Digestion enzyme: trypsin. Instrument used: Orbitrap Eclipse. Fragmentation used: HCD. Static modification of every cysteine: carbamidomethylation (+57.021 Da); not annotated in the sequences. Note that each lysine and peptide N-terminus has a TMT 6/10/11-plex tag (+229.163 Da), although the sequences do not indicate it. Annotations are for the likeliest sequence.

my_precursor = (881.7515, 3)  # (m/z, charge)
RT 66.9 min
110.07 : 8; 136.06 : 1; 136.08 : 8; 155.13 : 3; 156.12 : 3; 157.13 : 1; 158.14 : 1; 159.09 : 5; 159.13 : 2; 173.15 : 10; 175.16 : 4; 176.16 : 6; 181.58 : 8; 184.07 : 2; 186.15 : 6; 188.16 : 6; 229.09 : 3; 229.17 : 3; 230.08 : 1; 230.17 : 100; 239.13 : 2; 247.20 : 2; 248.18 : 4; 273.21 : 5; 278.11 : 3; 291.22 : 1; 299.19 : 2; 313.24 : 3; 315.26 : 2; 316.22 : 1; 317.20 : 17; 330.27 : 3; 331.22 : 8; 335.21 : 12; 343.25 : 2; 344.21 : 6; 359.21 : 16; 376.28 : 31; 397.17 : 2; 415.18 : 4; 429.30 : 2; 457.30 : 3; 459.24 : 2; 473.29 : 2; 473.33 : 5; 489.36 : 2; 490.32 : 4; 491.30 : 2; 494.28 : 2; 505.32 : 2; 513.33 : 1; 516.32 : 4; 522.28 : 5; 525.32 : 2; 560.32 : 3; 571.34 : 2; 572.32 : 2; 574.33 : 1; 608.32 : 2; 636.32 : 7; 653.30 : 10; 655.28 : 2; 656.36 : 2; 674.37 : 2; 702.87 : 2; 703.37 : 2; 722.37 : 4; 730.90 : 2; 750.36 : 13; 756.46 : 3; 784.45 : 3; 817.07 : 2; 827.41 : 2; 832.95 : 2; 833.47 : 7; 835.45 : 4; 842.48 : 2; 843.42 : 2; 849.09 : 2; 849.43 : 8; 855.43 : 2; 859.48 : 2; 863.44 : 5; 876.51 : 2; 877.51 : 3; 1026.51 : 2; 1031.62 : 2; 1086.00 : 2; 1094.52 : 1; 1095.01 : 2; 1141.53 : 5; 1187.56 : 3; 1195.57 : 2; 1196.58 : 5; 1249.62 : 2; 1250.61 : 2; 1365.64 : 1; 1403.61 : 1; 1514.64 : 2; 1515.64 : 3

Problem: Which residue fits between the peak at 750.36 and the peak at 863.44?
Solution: A gap of 113.08 fits leucine or isoleucine (L/I), residue mass 113.08.

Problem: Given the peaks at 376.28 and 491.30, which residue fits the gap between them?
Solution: The spacing of 115.02 matches aspartate (D), whose residue mass is 115.03.

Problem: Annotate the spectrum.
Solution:
376.28  y1
491.30  y2
359.21  b1
522.28  b2
636.32  b3
750.36  b4
863.44  b5
1026.51  b6
1141.53  b7
1514.64  b10
473.29  y2-H2O
560.32  y3-H3PO4
1031.62  y5-H3PO4
516.32  y5-H3PO4 2+
702.87  y8-H3PO4 2+
331.22  a1
494.28  a2
608.32  a3
722.37  a4
835.45  a5
849.09  precursor-H3PO4 3+
136.08  imm. Y
230.17  cleaved tag
703.37  y8-H3PO4 2+ iso1
1515.64  b10 iso1

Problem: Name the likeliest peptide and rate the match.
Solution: EYNNIYDEEDNKS(+79.97)DK (0.99)